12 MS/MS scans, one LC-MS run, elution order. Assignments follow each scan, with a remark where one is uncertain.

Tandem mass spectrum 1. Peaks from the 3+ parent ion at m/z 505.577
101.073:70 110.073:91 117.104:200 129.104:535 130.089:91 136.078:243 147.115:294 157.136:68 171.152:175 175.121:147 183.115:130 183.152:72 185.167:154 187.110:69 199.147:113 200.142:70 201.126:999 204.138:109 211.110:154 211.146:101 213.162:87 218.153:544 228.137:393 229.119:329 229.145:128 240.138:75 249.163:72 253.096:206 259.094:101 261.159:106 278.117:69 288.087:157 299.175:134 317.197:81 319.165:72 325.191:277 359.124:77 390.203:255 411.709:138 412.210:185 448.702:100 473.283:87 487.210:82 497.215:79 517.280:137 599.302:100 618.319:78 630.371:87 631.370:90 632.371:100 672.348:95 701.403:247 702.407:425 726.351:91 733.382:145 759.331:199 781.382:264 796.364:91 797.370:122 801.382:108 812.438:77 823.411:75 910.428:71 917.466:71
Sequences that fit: {"DLEEVQETN(deam)THAK": "likely, 75%", "something unlisted": "unlikely, 25%"}
Neutral mass: 1513.709 Da
Peak labels: imm(Q) = 101.073; imm(H) = 110.073; y1-H2O = 129.104; y1-NH3 = 130.089; y1 = 147.115; y2-H2O = 200.142; a2 = 201.126; b2-H2O = 211.110; y2 = 218.153; b2 = 229.119; b4 = 487.210; y6 = 672.348; y7 = 801.382

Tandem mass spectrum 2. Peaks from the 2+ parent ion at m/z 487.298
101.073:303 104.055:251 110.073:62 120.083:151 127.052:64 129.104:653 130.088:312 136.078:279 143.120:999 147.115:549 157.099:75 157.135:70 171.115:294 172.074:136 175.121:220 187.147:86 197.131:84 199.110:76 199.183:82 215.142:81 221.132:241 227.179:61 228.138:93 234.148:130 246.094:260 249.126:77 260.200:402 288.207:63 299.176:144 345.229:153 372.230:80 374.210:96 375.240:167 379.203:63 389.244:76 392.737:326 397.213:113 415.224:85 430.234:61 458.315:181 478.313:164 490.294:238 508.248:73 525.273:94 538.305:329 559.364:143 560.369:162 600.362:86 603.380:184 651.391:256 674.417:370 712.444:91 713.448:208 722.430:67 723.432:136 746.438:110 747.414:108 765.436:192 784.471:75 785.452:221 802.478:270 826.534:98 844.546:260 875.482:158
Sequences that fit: {"AVQALTEIK selected as M+1": "confident, 99%"}
PTMs: none | Theoretical neutral mass: 971.5651 Da | Backbone bonds with an ion: 7 of 8 | From protein: Extracellular solute-binding protein (C122C_0553, A0A9Q3XTF9) | Organism: Leuconostoc gasicomitatum | Neutral mass: 972.581 Da (M+1 peak)
Peak labels: imm(Q) = 101.073; y1-H2O = 129.104; y1-NH3 = 130.088; a2 = 143.120; y1 = 147.115; b2 = 171.115; y2 = 260.200; b3 = 299.176; y3 = 389.244; y7-H2O^2 = 392.737; int(ALTE) = 415.224; y4 = 490.294; y5 = 603.380; y6 = 674.417; y7-H2O = 784.471; y7-NH3 = 785.452; y7 = 802.478

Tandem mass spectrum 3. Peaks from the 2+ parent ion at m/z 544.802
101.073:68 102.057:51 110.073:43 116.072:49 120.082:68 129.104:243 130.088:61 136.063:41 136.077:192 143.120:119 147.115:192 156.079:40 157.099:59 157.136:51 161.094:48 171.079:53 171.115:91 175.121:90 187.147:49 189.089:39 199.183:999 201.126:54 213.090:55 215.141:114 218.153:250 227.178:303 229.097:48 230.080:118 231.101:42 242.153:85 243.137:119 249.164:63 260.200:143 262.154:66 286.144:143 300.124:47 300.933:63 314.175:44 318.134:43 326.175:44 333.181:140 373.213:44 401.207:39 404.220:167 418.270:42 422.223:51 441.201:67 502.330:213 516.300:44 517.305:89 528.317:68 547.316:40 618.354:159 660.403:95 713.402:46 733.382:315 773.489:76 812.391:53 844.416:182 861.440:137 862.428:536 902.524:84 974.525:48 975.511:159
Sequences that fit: {"LLQ(deam)DTLADAK": "confident, 99%"}
PTMs: deamidation on Q3 | Theoretical neutral mass: 1087.5761 Da | Backbone bonds with an ion: 9 of 9 | Neutral mass: 1087.589 Da
Peak labels: y1-H2O = 129.104; y1-NH3 = 130.088; y1 = 147.115; int(TL-CO) = 187.147; a2 = 199.183; y2-NH3 = 201.126; int(TL) = 215.141; y2 = 218.153; b2 = 227.178; int(LQ(deam)) = 243.137; y3 = 333.181; int(DTLA) = 401.207; y4 = 404.220; y5 = 517.305; y6 = 618.354; y7 = 733.382; y8-H2O = 844.416; y8 = 862.428; y9 = 975.511

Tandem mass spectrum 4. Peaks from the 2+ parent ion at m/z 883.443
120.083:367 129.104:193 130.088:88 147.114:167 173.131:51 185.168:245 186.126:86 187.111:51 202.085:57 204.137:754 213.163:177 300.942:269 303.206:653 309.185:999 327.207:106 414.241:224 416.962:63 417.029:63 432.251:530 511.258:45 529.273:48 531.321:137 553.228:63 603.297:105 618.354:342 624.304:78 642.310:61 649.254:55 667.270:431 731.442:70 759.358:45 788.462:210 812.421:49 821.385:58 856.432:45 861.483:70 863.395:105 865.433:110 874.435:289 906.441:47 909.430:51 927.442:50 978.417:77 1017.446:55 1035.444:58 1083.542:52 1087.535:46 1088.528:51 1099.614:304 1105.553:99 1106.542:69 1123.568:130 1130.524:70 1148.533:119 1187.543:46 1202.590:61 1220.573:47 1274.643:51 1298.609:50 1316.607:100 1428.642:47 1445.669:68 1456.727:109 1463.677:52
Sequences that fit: {"IVNSDNPVDGISVEVGK plus an aluminium ion in place of three protons (+23.958 Da), site not determined": "probable, 90%"}
Neutral mass: 1764.871 Da
Peak labels: y1-H2O = 129.104; y1-NH3 = 130.088; y1 = 147.114; a2 = 185.168; y2-H2O = 186.126; y2-NH3 = 187.111; int(NS) = 202.085; y2 = 204.137; b2 = 213.163; y3 = 303.206; b3 = 327.207; b4 = 414.241; y4 = 432.251; y5 = 531.321; b5 = 553.228; y6 = 618.354; b6-H2O = 649.254; b6 = 667.270; y7 = 731.442; y8 = 788.462; b8 = 863.395; prec-H2O^2 = 874.435; b9 = 978.417; b10 = 1035.444; y11 = 1099.614; b11-H2O = 1130.524; b11 = 1148.533; b14-H2O = 1445.669; b14 = 1463.677

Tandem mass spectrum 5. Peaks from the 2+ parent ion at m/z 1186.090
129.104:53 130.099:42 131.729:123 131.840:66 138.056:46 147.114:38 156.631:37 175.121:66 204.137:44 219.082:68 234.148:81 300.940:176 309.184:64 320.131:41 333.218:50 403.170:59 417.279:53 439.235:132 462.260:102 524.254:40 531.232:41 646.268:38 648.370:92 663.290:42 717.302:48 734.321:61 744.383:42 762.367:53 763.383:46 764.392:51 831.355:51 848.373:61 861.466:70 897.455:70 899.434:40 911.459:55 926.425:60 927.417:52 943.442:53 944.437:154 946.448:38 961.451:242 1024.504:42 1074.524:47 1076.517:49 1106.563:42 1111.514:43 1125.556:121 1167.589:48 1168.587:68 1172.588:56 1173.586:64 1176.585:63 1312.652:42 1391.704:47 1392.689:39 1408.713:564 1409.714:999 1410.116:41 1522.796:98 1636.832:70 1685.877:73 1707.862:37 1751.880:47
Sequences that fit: {"AM(ox)TTQNANIPSVTNFDSVEVSK selected as M+2": "probable, 95%"}
PTMs: oxidation on M2 | Theoretical neutral mass: 2368.1217 Da | Backbone bonds with an ion: 14 of 21 | From protein: Dihydrolipoamide acetyltransferase component of pyruvate dehydrogenase complex (C122C_2000, A0A9Q3SX78) | Organism: Leuconostoc gasicomitatum | Neutral mass: 2370.165 Da (M+2 peak)
Peak labels: y1-H2O = 129.104; y1 = 147.114; b2 = 219.082; y2 = 234.148; b3 = 320.131; y3 = 333.218; b4-H2O = 403.170; y4 = 462.260; b5-H2O = 531.232; b6-NH3 = 646.268; y6 = 648.370; b6 = 663.290; b7-NH3 = 717.302; b7 = 734.321; y7 = 763.383; y7+i = 764.392; b8 = 848.373; b9-CH4SO = 897.455; b9-H2O = 943.442; b9-NH3 = 944.437; b9 = 961.451; y9 = 1024.504; y10 = 1125.556; prec-NH3^2 = 1176.585; y13-NH3 = 1391.704; y13 = 1408.713; y13+i = 1409.714

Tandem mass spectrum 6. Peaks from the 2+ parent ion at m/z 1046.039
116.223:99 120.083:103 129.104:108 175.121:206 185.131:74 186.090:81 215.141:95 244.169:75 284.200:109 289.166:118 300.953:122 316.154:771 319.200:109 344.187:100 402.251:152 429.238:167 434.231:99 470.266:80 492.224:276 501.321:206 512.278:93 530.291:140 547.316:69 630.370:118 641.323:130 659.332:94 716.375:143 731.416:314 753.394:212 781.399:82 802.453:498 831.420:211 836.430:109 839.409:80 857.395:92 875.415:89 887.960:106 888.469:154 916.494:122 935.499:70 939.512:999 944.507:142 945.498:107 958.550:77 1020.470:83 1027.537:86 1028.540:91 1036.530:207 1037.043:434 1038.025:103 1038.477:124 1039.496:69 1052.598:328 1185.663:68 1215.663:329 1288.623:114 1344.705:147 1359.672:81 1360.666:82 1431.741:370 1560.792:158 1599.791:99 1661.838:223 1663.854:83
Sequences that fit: {"SDLLTESEYIHATEVLNR selected as M+1": "confident, 99%"}
PTMs: none | Theoretical neutral mass: 2089.0328 Da | Backbone bonds with an ion: 16 of 17 | From protein: Small ribosomal subunit biogenesis GTPase RsgA (rsgA, A0A9Q3SWS1) | Organism: Leuconostoc gasicomitatum | Neutral mass: 2090.063 Da (M+1 peak)
Peak labels: y1 = 175.121; int(LT) = 215.141; y2 = 289.166; b3 = 316.154; int(LTE) = 344.187; y3 = 402.251; b4 = 429.238; y4 = 501.321; b5-H2O = 512.278; b5 = 530.291; y5 = 630.370; b6-H2O = 641.323; b6 = 659.332; y12^2 = 716.375; y6 = 731.416; y7 = 802.453; y14^2 = 831.420; b8-H2O = 857.395; b8 = 875.415; y15^2 = 887.960; y15^2+i = 888.469; y16-H2O^2 = 935.499; y8 = 939.512; y16^2 = 944.507; b9-H2O = 1020.470; prec-H2O^2 = 1036.530; b9 = 1038.477; y9 = 1052.598; y10 = 1215.663; b11 = 1288.623; y11 = 1344.705; b12 = 1359.672; b12+i = 1360.666; y12 = 1431.741; y13 = 1560.792; y14 = 1661.838

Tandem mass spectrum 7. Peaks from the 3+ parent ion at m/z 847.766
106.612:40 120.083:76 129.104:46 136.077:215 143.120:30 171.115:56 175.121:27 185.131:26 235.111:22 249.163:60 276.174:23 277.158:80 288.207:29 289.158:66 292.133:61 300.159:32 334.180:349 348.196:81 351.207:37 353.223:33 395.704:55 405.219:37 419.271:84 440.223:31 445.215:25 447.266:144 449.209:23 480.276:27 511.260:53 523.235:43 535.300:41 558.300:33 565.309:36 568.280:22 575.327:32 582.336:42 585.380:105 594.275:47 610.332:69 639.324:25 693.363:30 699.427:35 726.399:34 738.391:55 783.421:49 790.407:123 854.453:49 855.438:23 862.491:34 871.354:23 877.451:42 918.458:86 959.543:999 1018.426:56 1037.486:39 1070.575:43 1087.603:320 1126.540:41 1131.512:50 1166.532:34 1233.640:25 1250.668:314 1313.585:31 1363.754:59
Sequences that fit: {"IADYVFKPN(deam)AEGFGIAGPVAGM(ox)SGR": "possible, 60%", "IADYVFKPNAEGFGIAGPVAGM(ox)SGR selected as M+1": "unlikely, 20%", "something unlisted": "unlikely, 20%"}
Neutral mass: 2540.276 Da
Peak labels (first sequence): imm(F) = 120.083; imm(Y) = 136.077; y1 = 175.121; b2 = 185.131; b3 = 300.159; y8^2 = 395.704; b4-H2O = 445.215; y5 = 523.235; y6 = 594.275; y8-CH4SO = 726.399; y9-CH4SO = 783.421; y10-CH4SO = 854.453; y10 = 918.458

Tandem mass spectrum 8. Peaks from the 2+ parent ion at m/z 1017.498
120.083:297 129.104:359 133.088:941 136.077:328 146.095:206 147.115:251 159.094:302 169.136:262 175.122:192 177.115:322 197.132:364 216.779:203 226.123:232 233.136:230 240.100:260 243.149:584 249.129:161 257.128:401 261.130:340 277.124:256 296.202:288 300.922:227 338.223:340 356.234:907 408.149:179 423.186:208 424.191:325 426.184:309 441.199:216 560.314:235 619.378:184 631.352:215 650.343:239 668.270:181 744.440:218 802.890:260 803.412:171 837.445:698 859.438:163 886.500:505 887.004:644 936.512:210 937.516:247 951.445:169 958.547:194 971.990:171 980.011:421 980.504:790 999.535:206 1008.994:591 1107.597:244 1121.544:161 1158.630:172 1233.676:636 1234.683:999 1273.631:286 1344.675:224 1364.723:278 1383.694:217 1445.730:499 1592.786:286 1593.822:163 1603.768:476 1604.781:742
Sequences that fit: {"M(ox)LYEDMPTVVPMYSLAR selected as M+2": "probable, 85%", "something unlisted": "unlikely, 15%"}
PTMs: oxidation on M1 | Theoretical neutral mass: 2030.9515 Da | Backbone bonds with an ion: 7 of 16 | Neutral mass: 2032.981 Da (M+2 peak)
Peak labels: imm(Y) = 136.077; y1 = 175.122; b2-CH4SO = 197.132; a2 = 233.136; b2 = 261.130; b3 = 424.191; y10-NH3^2 = 560.314; b5 = 668.270; y7 = 837.445; y8 = 936.512; y8+i = 937.516; y11 = 1233.676; y11+i = 1234.683; y12 = 1364.723

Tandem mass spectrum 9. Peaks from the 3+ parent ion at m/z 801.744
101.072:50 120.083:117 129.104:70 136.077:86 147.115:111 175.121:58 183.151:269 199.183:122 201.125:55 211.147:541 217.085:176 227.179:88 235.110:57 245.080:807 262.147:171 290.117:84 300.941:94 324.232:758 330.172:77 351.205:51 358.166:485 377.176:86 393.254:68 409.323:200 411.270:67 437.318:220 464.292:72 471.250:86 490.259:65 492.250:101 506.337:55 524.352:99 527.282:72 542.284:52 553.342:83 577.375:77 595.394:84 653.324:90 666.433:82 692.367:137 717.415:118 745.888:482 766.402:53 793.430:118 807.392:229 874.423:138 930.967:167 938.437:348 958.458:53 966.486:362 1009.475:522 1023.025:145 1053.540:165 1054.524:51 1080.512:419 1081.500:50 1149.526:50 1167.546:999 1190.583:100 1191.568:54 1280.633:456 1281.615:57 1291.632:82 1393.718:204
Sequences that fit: {"DELIALNNDLTHATDIYLDDK selected as M+1": "confident, 99%"}
PTMs: none | Theoretical neutral mass: 2401.1649 Da | Backbone bonds with an ion: 13 of 20 | Neutral mass: 2402.210 Da (M+1 peak)
Peak labels: y1-H2O = 129.104; imm(Y) = 136.077; y1 = 147.115; a2 = 217.085; b2 = 245.080; y2 = 262.147; a3 = 330.172; b3 = 358.166; y3 = 377.176; b4 = 471.250; y4 = 490.259; b5 = 542.284; y5 = 653.324; y6 = 766.402; y15^2 = 874.423; y16^2 = 930.967; y17^2 = 966.486; y18^2 = 1023.025; y10 = 1190.583; y11 = 1291.632

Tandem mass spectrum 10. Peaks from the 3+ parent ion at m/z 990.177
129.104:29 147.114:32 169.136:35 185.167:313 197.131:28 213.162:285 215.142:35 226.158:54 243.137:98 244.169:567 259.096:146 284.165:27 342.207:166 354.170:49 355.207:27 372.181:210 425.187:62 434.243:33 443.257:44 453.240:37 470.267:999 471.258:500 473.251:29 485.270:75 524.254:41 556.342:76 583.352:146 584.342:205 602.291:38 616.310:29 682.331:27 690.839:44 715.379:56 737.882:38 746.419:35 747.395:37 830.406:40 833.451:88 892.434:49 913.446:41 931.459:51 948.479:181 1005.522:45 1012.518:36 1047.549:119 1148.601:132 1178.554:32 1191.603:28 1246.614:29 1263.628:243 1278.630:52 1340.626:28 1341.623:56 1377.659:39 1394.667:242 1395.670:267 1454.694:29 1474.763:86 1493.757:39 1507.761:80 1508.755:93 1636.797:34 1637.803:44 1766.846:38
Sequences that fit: {"IETLMNHEIANNLPVSWLETDIESAK selected as M+1": "probable, 90%"}
PTMs: none | Theoretical neutral mass: 2966.4695 Da | Backbone bonds with an ion: 8 of 25 | Neutral mass: 2967.509 Da (M+1 peak)
Peak labels: y1-H2O = 129.104; y1 = 147.114; a2 = 215.142; b2 = 243.137; b12-NH3^2 = 682.331; b12^2 = 690.839; y13^2 = 737.882; y8 = 892.434; y9 = 1005.522; y10 = 1191.603; y11 = 1278.630; y13 = 1474.763; b13 = 1493.757

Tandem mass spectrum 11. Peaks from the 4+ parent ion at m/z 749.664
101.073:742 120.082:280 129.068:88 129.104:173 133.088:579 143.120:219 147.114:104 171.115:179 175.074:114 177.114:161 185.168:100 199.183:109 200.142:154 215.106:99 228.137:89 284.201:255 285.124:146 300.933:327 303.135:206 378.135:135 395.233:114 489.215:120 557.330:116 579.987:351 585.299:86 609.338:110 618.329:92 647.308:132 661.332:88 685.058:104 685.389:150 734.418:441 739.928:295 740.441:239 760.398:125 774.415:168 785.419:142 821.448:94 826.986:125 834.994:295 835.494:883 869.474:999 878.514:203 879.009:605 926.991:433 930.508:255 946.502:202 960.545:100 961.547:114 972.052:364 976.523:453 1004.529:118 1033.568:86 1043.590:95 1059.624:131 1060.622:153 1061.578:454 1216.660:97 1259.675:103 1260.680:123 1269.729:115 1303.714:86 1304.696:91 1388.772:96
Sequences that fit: {"LGIIDDFVGIVDPATLSHGKPDPEIFTK selected as M+1": "probable, 90%"}
PTMs: none | Theoretical neutral mass: 2993.5750 Da | Backbone bonds with an ion: 13 of 27 | Neutral mass: 2994.627 Da (M+1 peak)
Peak labels: imm(F) = 120.082; y1-H2O = 129.104; a2 = 143.120; y1 = 147.114; b2 = 171.115; b3 = 284.201; int(DDF) = 378.135; y3 = 395.233; y16^3 = 579.987; b6-H2O = 609.338; y17^3 = 618.329; y6 = 734.418; b7 = 774.415; y14^2 = 785.419; y16^2 = 869.474; y17^2 = 926.991; b9 = 930.508; y8 = 946.502; y18^2 = 976.523; b10 = 1043.590; y20^2 = 1061.578

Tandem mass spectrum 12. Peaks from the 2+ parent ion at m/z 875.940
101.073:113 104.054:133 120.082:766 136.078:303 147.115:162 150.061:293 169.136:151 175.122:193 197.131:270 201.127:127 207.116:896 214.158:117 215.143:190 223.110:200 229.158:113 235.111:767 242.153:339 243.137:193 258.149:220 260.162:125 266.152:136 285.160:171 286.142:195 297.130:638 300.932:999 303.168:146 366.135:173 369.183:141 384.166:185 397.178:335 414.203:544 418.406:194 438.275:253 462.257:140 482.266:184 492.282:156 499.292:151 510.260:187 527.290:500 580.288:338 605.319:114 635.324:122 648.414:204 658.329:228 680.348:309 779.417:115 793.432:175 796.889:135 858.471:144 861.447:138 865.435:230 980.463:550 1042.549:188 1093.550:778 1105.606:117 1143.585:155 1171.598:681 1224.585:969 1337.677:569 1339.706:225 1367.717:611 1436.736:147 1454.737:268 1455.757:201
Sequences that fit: {"N(deam)GLQLMIDREPVSFM": "confident, 98%"}
PTMs: deamidation on N1 | Theoretical neutral mass: 1749.8430 Da | Backbone bonds with an ion: 11 of 14 | Neutral mass: 1749.865 Da
Peak labels: imm(Q) = 101.073; imm(M) = 104.054; imm(F) = 120.082; y1 = 150.061; int(PV-CO) = 169.136; int(PV) = 197.131; int(SF-CO) = 207.116; int(LQ-CO) = 214.158; int(SF) = 235.111; int(LQ) = 242.153; a3 = 258.149; b3 = 286.142; y2 = 297.130; y3 = 384.166; b4-NH3 = 397.178; b4 = 414.203; a5 = 499.292; b5-NH3 = 510.260; b5 = 527.290; y5 = 580.288; b6 = 658.329; y7 = 865.435; y8 = 980.463; b9 = 1042.549; y9 = 1093.550; b10 = 1171.598; y10 = 1224.585; y11 = 1337.677; b12 = 1367.717; b13-H2O = 1436.736

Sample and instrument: Experimental condition: material: bacterial cells; medium: meat simulation medium; time: exponential growth phase. The peptides result from digestion with trypsin. Which instrument and fragmentation? Q Exactive HF-X and HCD.